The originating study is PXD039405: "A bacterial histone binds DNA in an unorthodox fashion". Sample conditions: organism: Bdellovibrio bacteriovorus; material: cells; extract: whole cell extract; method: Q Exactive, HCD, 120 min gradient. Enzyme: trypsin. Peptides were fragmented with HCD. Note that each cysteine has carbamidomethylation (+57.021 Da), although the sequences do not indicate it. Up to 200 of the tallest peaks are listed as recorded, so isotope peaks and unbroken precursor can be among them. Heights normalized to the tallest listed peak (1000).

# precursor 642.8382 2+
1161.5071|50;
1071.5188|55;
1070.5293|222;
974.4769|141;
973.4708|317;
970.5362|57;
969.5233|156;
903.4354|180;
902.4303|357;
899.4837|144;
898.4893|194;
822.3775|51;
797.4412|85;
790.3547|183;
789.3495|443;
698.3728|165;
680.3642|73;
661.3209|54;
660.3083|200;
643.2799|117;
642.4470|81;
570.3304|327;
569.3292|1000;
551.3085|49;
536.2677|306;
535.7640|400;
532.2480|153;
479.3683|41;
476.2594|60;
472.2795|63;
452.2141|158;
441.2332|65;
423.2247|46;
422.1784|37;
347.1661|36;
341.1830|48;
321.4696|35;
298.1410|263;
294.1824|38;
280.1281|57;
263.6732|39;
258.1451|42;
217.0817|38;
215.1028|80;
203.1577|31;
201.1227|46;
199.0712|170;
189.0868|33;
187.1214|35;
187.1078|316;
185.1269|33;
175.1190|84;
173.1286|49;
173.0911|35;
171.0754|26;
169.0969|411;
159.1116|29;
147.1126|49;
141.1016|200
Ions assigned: y1 at 147.1126, y4 at 472.2795, y5 at 569.3292, y6 at 698.3728, y7 at 797.4412, y8 at 898.4893, y9 at 969.5233, b2 at 217.0817, y2-H2O at 258.1451, y6-H2O at 680.3642, y8-NH3²⁺ at 441.2332, y9-H2O²⁺ at 476.2594, b2-H2O at 199.0712, b3-H2O at 298.1410, a2 at 189.0868, internal-PPV at 294.1824, internal-VEPP at 423.2247, y5 isotope at 570.3304
Matches:
* ESVATVEPPVEK | 0.99
Elemental formula: C56H93N13O21 | Calculated mass: 1283.6609 Da | Explained intensity: 35% | Backbone bonds with an ion: 8 of 11
Looks chimeric with: DVPAIEQNAGDR/2 at m/z 642.81, with y1 at 175.1190, b2 at 215.1028, y3 at 347.1661, y5 at 532.2480, y6 at 660.3083, y7 at 789.3495, y8 at 902.4303, y9 at 973.4708, y10 at 1070.5293